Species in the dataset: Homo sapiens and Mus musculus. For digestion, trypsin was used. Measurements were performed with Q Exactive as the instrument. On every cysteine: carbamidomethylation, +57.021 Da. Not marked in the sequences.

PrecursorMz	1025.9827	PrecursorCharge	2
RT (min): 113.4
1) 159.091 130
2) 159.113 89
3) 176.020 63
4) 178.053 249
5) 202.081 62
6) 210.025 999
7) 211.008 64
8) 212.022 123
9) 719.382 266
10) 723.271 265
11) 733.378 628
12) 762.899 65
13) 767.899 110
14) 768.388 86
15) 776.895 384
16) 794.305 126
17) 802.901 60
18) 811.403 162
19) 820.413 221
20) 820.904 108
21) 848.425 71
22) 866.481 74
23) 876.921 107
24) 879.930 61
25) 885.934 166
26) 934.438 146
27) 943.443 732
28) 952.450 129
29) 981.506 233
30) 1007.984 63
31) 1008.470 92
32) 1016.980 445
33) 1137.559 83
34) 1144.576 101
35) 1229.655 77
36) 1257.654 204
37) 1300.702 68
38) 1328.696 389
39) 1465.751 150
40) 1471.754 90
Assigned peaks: y6 (723.271), y7 +A (794.305), b8 (866.481), b9 +D (981.506), b10 +Y (1144.576), b11 +L (1257.654), b12 +A (1328.696), b13 +H (1465.751), b13^2 (733.378), b14^2 +S (776.895), b15^2 +S (820.413), b16^2 +M (885.934), b17^2 +D (943.443), b14-18^2 (767.899), b14-17^2 (768.388), b15-18^2 (811.403), b16-18^2 (876.921), b17-18^2 (934.438), a11 (1229.655), a12 (1300.702), precursor-18^2 (1016.980), int(SN) (202.081)
Putative peptide: (pyro)-QVSNIGRKDYLAHSSMDF, secure
PTMs: cyclisation to pyroglutamate on the N-terminus | Error: -3.4 ppm | Intensity explained: 64% | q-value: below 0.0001 | Stretches of unproven order: Q1-K8